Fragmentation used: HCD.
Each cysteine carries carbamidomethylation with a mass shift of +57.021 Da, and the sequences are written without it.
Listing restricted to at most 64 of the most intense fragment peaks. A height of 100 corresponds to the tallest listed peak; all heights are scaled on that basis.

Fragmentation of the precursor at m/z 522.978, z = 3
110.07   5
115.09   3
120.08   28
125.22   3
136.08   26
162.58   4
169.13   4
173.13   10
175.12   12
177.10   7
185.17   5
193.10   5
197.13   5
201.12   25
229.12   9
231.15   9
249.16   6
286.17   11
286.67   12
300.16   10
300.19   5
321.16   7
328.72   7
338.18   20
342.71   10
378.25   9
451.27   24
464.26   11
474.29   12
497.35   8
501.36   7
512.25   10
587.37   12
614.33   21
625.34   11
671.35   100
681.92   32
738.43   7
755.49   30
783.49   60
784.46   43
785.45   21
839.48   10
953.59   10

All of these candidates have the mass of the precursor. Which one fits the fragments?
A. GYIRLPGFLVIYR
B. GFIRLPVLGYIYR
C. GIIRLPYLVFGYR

It's B: GFIRLPVLGYIYR.

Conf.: confident
Identified fragments: 175.12: y1; 338.18: y2; 451.27: y3; 614.33: y4; 671.35: y5; 681.92: y11++; 474.29: b4; 587.37: b5; 342.71: b6++; 783.49: b7; 953.59: b9; 321.16: y2-NH3; 177.10: a2; 755.49: a7; 169.13: int. PV-CO; 197.13: int. PV; 120.08: imm. F; 136.08: imm. Y